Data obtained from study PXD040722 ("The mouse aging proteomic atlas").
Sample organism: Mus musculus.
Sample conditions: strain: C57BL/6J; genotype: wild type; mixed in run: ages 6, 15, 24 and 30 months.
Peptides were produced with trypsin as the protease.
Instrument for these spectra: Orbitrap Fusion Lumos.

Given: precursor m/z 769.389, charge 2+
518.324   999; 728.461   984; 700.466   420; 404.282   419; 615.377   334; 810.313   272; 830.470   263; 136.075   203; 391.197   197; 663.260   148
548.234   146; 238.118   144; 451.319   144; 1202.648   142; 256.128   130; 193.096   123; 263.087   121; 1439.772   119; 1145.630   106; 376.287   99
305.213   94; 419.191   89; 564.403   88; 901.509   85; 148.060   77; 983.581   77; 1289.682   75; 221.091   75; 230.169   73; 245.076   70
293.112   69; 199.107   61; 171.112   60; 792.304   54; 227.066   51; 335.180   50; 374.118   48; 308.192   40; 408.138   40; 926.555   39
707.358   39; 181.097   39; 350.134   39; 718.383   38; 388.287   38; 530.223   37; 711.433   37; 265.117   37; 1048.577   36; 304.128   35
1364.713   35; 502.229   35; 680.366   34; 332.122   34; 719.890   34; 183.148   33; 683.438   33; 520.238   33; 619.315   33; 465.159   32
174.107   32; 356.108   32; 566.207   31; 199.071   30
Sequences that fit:
#1 [TMTpro]-VNPLPTGYEDE (99%)
Molecular formula: C62[13C]7H105N13[15N]2O24 | Explained intensity: 73% | Backbone bonds with an ion: 8 of 10 | Protein: Cytochrome c oxidase subunit 6A1, mitochondrial (Cox6a1, P43024) | Protein positions: 101-111 | Taxon: Mus musculus | Observed mass: 1536.763 Da | Cleavage: one end was not made by the enzyme
Explained peaks: 136.075 [imm(Y)]; 148.060 [y1]; 171.112 [int. PT-CO]; 181.097 [int. PT-H2O]; 193.096 [int. GY-CO]; 199.107 [int. PT]; 221.091 [int. GY]; 238.118 [int. PTG-H2O]; 245.076 [y2-H2O]; 256.128 [int. PTG]; 263.087 [y2]; 265.117 [int. YE-CO]; 293.112 [int. YE]; 305.213 [intact tag]; 332.122 [int. GYE-H2O]; 350.134 [int. GYE]; 374.118 [y3-H2O]; 376.287 [a1]; 404.282 [b1]; 408.138 [int. YED]; 419.191 [int. PTGY]; 465.159 [int. GYED]; 518.324 [b2]; 548.234 [int. PTGYE]; 615.377 [b3]; 663.260 [int. PTGYED]; 700.466 [a4]; 711.433 [b4-NH3]; 728.461 [b4]; 792.304 [y7-H2O]; 810.313 [y7]; 926.555 [b6]; 983.581 [b7]